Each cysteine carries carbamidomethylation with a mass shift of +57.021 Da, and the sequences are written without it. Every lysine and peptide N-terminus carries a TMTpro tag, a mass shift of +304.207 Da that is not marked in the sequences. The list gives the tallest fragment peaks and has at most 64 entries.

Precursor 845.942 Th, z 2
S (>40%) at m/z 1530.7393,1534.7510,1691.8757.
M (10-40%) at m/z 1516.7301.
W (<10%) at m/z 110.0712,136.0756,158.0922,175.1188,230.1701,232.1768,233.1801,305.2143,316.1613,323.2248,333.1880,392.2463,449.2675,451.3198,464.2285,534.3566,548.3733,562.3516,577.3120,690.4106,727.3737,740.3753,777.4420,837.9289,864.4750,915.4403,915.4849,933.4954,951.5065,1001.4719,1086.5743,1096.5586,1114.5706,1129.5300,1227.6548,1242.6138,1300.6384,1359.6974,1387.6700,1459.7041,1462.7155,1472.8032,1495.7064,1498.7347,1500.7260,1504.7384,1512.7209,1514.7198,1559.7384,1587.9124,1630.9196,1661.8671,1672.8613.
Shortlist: {"SGLQSSSYLMSAR": "99%"}
Elemental formula: C65[13C]7H120N18[15N]2O24S
Theoretical neutral mass: 1689.8681 Da
Intensity explained: 17%
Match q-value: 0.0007
Protein: Neurofilament light polypeptide (Nefl, P19527)
Position in protein: 426-438
Organism: Rattus norvegicus
Matched peaks:
imm(Y): 136.0756
y1-NH3: 158.0922
y1: 175.1188
whole tag: 305.2143
y3-NH3: 316.1613
y3: 333.1880
b1: 392.2463
b2: 449.2675
y4: 464.2285
a3: 534.3566
b3: 562.3516
y5: 577.3120
b4: 690.4106
y6: 740.3753
b5: 777.4420
b6: 864.4750
b7-H2O: 933.4954
b7: 951.5065
y9: 1001.4719
a8: 1086.5743
b8-H2O: 1096.5586
b8: 1114.5706
y10: 1129.5300
b9: 1227.6548
y11: 1242.6138

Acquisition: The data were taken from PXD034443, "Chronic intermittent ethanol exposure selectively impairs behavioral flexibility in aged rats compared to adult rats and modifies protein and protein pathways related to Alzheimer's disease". The sample material stems from Rattus norvegicus. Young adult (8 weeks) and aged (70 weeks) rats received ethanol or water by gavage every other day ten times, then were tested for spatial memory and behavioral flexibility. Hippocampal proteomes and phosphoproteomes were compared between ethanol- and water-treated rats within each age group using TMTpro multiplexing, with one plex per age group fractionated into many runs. The sample: material: hippocampus; time: aged (70 weeks old at start); tmt mix: ethanol gavage and water gavage rats; fraction: 6. Protease: trypsin. MS/MS acquired on Q Exactive HF.